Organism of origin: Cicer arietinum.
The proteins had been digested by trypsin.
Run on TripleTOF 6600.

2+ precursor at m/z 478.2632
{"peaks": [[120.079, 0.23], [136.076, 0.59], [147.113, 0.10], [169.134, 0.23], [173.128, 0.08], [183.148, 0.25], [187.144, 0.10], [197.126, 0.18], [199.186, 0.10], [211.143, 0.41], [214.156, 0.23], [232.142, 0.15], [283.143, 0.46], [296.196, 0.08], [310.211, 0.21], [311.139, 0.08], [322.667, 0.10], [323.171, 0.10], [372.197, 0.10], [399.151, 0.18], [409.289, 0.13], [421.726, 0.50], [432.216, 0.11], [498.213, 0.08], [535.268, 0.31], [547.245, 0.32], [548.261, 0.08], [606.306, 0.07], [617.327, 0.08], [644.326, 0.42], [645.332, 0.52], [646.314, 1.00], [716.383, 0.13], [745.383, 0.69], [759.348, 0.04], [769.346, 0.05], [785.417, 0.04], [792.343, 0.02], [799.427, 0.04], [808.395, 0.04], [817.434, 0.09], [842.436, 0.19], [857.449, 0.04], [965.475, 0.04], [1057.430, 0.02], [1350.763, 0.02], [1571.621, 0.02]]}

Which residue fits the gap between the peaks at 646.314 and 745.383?
Observed difference: 99.069. Matching residue: valine (V). Residue mass: 99.068.

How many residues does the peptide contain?
Its length is 9 residues.

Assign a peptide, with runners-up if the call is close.
LPVVDAEGR [almost certain]

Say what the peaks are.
{"a2": 183.148, "b2": 211.143, "y2": 232.142, "int(PVV)": 296.196, "b3": 310.211, "b4": 409.289, "y8^2": 421.726, "y4": 432.216, "y5": 547.245, "y6": 646.314, "y7": 745.383, "y8": 842.436}

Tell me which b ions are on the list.
b2, b3 and b4.

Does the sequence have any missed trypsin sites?
It has none.